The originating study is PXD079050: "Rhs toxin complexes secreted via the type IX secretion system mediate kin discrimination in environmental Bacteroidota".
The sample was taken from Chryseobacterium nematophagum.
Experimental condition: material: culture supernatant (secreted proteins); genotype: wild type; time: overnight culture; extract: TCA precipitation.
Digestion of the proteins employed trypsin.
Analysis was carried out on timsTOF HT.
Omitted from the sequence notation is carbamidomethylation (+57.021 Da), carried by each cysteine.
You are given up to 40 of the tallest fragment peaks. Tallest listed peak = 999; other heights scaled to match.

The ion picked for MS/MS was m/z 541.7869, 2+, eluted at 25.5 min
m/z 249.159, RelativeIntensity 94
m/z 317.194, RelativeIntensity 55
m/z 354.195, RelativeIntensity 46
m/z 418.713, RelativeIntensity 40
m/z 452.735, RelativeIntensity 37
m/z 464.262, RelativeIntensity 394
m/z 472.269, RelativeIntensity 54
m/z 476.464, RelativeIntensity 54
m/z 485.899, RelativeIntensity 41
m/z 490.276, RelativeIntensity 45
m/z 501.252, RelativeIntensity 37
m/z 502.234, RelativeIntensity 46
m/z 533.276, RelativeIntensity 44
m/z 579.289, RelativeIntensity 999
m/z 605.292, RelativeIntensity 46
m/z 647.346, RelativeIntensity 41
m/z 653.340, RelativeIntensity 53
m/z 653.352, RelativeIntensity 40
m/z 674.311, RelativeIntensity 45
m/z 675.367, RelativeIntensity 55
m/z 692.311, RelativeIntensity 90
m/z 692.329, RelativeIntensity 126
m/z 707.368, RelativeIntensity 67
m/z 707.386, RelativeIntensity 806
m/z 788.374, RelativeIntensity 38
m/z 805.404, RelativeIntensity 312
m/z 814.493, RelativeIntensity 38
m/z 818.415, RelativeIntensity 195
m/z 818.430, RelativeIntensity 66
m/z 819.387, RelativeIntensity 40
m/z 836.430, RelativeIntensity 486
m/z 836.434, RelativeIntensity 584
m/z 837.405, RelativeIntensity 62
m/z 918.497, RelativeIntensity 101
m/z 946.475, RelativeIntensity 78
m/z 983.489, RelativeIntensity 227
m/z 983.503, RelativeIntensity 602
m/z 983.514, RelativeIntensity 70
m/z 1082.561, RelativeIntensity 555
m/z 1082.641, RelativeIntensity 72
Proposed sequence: VFEKDFAAR - firm
Precursor mass error: +3.3 ppm; Explained intensity: 57%; Cleavages seen: 7 of 8; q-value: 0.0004; Measured neutral mass: 1081.559 Da; Termini: one end was not made by the enzyme; Residues the ladder does not order: A8-R9
Labelled peaks: y3 317.194; y6 2+ 354.195; y7 2+ 418.713; y4 464.262; p-NH3 2+ 533.276; y5 579.289; y6 707.386; y7-H2O 818.415; y7-NH3 819.387; y7 836.430; b7 837.405; y8 983.489; p 1082.561